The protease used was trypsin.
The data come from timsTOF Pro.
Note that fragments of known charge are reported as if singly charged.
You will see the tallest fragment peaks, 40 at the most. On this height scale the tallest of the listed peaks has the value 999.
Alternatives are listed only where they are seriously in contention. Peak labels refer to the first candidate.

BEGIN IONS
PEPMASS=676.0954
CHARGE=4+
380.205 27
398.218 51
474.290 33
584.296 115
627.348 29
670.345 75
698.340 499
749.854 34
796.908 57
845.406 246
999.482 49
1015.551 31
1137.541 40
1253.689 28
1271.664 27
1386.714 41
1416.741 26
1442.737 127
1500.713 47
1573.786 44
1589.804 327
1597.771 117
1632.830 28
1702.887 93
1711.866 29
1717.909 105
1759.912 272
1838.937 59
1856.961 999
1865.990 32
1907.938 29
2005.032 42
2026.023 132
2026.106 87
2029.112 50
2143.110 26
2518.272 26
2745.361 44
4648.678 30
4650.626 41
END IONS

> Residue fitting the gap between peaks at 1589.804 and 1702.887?
That is a gap of 113.083, so it matches leucine or isoleucine (L/I) (residue mass 113.084).

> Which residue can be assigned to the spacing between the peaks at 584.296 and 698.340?
Measured gap 114.044 versus residue mass 114.043: a match to asparagine (N).

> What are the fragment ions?
474.290 -> y4, 1015.551 -> y8, 1271.664 -> y10 +QQ, 1442.737 -> y12 +GN, 1589.804 -> y13 +F, 1702.887 -> y14 +I, 1759.912 -> y15 +G, 1856.961 -> y16 +P, 398.218 -> b3 +HIF, 584.296 -> b4 +W, 698.340 -> b5 +N, 845.406 -> b6 +F, 999.482 -> b8 +PG, 1838.937 -> y16-H2O, 380.205 -> b3-H2O, 670.345 -> a5

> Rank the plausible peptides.
HIFWNFPGIFGNQQQHYLDVIK
Conf.: 99%

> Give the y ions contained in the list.
y4, y8, y10, y12, y13, y14, y15 and y16.

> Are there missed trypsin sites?
Zero.

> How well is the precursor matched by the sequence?
Calculated m/z: 676.0973; error: -2.8 ppm.